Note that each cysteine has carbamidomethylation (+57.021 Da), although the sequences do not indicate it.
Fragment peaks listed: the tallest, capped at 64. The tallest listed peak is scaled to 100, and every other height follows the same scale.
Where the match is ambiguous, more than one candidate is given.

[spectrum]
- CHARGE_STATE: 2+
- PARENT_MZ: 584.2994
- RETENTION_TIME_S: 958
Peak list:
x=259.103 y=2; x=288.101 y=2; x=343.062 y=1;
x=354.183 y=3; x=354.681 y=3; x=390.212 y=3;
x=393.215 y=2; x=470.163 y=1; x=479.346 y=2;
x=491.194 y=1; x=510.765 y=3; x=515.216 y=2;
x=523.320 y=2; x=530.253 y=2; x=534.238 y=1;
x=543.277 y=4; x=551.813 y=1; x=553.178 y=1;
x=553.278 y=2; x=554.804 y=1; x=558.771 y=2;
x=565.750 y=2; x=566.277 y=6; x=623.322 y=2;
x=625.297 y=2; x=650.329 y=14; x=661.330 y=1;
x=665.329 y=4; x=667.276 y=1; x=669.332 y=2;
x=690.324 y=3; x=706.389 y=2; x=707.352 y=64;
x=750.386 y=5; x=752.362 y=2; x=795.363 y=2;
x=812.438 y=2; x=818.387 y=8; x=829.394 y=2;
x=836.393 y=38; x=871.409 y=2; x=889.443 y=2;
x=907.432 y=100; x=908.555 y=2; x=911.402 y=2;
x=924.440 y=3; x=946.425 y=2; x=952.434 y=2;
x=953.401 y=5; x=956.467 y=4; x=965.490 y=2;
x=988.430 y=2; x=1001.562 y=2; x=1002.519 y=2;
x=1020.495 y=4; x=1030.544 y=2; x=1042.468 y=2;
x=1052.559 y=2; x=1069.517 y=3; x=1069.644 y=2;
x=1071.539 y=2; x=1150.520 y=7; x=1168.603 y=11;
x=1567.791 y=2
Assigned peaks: [(390.212, "y3"), (553.278, "y4"), (650.329, "y5"), (707.352, "y6"), (354.183, "y6^2+"), (836.393, "y7"), (907.432, "y8"), (510.765, "y9^2+"), (690.324, "y6-NH3"), (818.387, "y7-H2O"), (1002.519, "y9-H2O")]
Interpretation: FIAQ[+0.9840]GPYQSR
Match confidence: 99%
Mods: deamidation on Q4
Molecular formula: C53H78N14O16
Monoisotopic mass: 1166.5720 Da
Precursor mass error: +10.5 ppm
Bonds covered: 7 of 9
Observed mass: 1166.584 Da

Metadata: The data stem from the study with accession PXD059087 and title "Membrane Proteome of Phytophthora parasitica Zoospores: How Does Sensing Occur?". Organism(s): Phytophthora nicotianae. Sample conditions: material: zoospore flagella membrane fraction; time: zoospore stage; medium: V8 liquid medium, then 2% water agar for 7 days, zoospores released in water; extract: membrane-enriched (Mem-PER), SDS-PAGE gel band in-gel tryptic digest. For digestion, trypsin was used. Acquisition instrument: timsTOF Pro.